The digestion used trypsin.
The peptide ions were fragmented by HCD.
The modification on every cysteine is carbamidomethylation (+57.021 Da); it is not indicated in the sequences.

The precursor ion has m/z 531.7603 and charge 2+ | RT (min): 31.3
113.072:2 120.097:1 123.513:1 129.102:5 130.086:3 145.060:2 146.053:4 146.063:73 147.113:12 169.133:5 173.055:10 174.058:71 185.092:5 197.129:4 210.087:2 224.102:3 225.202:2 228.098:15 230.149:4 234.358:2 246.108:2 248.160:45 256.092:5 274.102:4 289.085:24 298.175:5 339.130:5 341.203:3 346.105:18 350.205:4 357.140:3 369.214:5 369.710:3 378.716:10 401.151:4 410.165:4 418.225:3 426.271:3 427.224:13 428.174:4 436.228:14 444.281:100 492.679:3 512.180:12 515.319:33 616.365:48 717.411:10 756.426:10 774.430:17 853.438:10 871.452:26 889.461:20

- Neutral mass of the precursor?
  1061.506 Da, from (m/z − 1.00728) × 2.

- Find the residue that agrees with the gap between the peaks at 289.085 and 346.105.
  The two peaks differ by 57.020; this matches glycine (G), residue mass 57.021.

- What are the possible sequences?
  (+42.01)-MDGTTAPVTK
Confidence: near certain, 99%
Next best: none close

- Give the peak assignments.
  147.113 y1
248.160 y2
444.281 y4
515.319 y5
616.365 y6
717.411 y7
774.430 y8
889.461 y9
174.058 b1
289.085 b2
346.105 b3
129.102 y1-H2O
130.086 y1-NH3
230.149 y2-H2O
426.271 y4-H2O
350.205 y7-H2O++
756.426 y8-H2O
378.716 y8-H2O++
871.452 y9-H2O
436.228 y9-H2O++
146.063 a1
145.060 DG-CO internal
169.133 PV-CO internal
173.055 DG internal
197.129 PV internal
256.092 DGT-H2O internal
274.102 DGT internal
298.175 PVT internal
369.214 TAPV internal

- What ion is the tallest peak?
  That peak, m/z 444.281, is y4: the last 4 residues (PVTK), charge 1+.

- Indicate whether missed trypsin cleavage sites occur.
  None present.

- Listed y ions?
  y1, y2, y4, y5, y6, y7, y8 and y9.

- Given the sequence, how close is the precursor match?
  The m/z should be 531.7604 in theory, so the error is -0.2 ppm.